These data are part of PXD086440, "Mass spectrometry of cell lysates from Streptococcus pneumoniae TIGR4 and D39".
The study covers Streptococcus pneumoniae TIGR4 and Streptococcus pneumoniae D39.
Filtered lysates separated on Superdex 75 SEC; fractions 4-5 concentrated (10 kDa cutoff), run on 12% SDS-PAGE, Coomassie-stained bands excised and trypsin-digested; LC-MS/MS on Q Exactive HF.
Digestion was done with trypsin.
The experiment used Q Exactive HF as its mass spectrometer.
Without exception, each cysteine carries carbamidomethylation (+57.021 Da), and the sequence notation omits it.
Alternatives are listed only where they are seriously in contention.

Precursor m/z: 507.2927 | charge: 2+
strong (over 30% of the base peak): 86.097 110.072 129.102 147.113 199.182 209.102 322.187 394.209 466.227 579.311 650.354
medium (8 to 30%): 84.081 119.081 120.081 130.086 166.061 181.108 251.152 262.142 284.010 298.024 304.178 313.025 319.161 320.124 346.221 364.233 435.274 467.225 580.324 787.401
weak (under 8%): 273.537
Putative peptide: LLHAIFGDK, high
Formula: C48H76N12O12; Theoretical neutral mass: 1012.5706 Da; Intensity explained: 88%; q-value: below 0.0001; Protein's organism: Streptococcus pneumoniae; Precursor neutral mass: 1012.571 Da; Residues the ladder does not order: none
Annotated peaks:
* 84.081 = K-NH3 immonium
* 86.097 = L/I immonium
* 110.072 = H immonium
* 120.081 = F immonium
* 129.102 = y1-H2O
* 130.086 = y1-NH3
* 147.113 = y1
* 181.108 = HA-CO internal
* 199.182 = a2
* 209.102 = HA internal
* 251.152 = LH internal
* 262.142 = y2
* 319.161 = y3
* 320.124 = FGD internal
* 322.187 = LHA internal
* 346.221 = b3-H2O
* 364.233 = b3
* 394.209 = y7(2+)
* 435.274 = b4
* 466.227 = y4
* 579.311 = y5
* 650.354 = y6
* 787.401 = y7